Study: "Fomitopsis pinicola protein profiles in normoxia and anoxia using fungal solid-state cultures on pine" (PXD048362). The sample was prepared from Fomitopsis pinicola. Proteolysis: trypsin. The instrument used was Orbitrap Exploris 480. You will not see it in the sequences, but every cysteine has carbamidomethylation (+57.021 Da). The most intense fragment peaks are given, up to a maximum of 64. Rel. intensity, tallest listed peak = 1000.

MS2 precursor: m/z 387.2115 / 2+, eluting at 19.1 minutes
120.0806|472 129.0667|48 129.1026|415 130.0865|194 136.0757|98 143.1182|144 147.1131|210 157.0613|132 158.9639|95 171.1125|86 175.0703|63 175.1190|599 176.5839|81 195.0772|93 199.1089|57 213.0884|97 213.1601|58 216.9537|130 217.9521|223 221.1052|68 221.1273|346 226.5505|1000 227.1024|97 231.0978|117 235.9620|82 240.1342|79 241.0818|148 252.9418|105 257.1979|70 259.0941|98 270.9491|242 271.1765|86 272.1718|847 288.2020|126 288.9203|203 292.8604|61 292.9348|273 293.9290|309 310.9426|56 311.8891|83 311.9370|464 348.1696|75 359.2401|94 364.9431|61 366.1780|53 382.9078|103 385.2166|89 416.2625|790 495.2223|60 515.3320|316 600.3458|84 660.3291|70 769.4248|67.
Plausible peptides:
  EEVGALR, 98%
Modifications: none | Calculated mass: 772.4079 Da | Precursor mass error: +0.7 ppm | Share of listed intensity explained: 23% | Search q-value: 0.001 | Neutral mass: 772.408 Da | Order not fixed by the main ion series: none
Fragment ions: y1 at 175.1190; a2 at 231.0978; b2-H2O at 241.0818; b2 at 259.0941; y2-NH3 at 271.1765; y2 at 288.2020; y3 at 359.2401; y4 at 416.2625; y5 at 515.3320